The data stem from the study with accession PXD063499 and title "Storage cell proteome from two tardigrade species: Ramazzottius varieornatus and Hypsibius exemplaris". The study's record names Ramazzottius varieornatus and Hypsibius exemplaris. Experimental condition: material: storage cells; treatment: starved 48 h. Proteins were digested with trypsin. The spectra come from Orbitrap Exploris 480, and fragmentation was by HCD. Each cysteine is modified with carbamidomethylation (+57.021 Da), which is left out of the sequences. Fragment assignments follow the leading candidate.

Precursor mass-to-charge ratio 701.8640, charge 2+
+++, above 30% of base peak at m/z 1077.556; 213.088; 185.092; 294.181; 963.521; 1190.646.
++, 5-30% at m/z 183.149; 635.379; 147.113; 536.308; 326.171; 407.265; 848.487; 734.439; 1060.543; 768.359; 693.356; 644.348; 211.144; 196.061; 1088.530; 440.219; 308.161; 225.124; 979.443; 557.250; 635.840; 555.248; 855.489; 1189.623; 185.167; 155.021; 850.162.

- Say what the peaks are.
  147.113 y1; 294.181 y2; 407.265 y3; 536.308 y4; 635.379 y5; 734.439 y6; 848.487 y7; 963.521 y8; 1077.556 y9; 1190.646 y10; 644.348 y11^2; 213.088 b2; 326.171 b3; 440.219 b4; 555.248 b5; 768.359 b7; 1060.543 y9-17; 635.840 y11-17^2; 308.161 b3-18; 979.443 b9-17; 185.092 a2; 693.356 prec-17^2; 183.149 PL-28 internal; 211.144 PL internal

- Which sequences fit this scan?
  DPLNDNVVELFK [99%]

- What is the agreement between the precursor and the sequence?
  The calculated m/z is 701.8643, so the error is -0.4 ppm.

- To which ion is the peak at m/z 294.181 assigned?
  What appears at m/z 294.181 is y2, namely the last 2 residues (FK), charge 1+.

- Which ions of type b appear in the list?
  b2, b3, b4, b5 and b7.

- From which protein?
  Myosin heavy chain (RvY_17692, A0A1D1W301, Ramazzottius varieornatus), residues 605 to 616 (not unique: other genes encoding it, 2).